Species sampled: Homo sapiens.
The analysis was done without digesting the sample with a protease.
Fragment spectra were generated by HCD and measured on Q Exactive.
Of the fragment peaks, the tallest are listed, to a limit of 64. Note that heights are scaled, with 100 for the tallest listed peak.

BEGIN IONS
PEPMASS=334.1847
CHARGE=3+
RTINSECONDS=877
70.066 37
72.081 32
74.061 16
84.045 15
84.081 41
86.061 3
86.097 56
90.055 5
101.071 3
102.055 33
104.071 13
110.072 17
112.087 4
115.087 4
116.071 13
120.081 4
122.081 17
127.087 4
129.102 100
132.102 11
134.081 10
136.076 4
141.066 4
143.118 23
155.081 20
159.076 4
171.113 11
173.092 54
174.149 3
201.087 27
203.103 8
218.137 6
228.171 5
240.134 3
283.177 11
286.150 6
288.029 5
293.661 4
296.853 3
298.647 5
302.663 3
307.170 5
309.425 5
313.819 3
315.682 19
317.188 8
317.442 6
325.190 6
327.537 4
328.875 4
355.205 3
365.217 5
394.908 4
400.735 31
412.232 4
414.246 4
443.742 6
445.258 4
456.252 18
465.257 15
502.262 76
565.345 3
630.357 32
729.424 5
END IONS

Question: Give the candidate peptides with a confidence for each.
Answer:
- AEAVKPRET (high)

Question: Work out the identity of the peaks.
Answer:
y4: 502.262
y5: 630.357
y5++: 315.682
y6: 729.424
y6++: 365.217
y7++: 400.735
y8++: 465.257
b2: 201.087
y1-H2O: 102.055
y5-NH3++: 307.170
y8-H2O++: 456.252
a2: 173.092
int. AV-CO: 143.118
int. AV: 171.113
int. VK: 228.171
int. RE: 286.150
imm. P: 70.066
imm. V: 72.081
imm. T: 74.061
imm. E-H2O: 84.045
imm. K-NH3: 84.081
imm. R-NH3: 112.087

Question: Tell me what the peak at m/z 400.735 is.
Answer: m/z 400.735 is labelled y7++, which refers to the last 7 residues (AVKPRET), charge 2+.

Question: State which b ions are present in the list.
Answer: b2.

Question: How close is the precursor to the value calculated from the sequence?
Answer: Referenced to the computed m/z of 334.1856, the error is -2.6 ppm.